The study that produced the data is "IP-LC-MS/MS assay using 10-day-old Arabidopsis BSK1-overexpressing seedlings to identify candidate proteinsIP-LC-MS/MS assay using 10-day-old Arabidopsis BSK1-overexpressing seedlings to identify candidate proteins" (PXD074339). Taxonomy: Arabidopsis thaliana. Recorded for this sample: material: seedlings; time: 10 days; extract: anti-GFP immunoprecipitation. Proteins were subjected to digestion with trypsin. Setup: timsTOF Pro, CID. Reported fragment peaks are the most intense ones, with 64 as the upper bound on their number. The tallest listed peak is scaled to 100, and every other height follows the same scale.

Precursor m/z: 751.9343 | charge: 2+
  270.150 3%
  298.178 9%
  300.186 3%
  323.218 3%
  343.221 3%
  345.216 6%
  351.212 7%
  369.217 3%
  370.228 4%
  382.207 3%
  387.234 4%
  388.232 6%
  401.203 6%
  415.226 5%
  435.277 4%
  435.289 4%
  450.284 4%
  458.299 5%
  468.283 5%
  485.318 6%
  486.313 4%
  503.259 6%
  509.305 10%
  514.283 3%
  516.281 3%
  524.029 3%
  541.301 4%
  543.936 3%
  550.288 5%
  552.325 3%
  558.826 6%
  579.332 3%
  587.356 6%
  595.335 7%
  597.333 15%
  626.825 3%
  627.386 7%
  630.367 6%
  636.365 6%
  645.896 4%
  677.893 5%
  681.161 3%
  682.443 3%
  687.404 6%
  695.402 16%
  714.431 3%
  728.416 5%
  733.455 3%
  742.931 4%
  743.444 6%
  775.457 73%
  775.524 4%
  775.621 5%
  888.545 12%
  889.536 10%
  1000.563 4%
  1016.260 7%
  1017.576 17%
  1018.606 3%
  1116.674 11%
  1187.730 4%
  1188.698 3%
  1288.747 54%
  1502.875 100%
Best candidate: LTTAVELPKDFIR
Reliability: secure
Mods: none
Share of listed intensity explained: 65%
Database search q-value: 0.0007
Explained peaks:
| m/z | ion |
|---|---|
| 298.178 | b3-H2O |
| 369.217 | b4-H2O |
| 387.234 | b4 |
| 388.232 | y6 2+ |
| 435.277 | y3 |
| 468.283 | b5-H2O |
| 509.305 | y8 2+ |
| 558.826 | y9 2+ |
| 597.333 | b6-H2O |
| 636.365 | y11-NH3 2+ |
| 695.402 | y12 2+ |
| 728.416 | b7 |
| 742.931 | prec-H2O 2+ |
| 775.457 | y6 |
| 888.545 | y7 |
| 1000.563 | y8-NH3 |
| 1017.576 | y8 |
| 1116.674 | y9 |
| 1288.747 | y11 |
| 1502.875 | prec |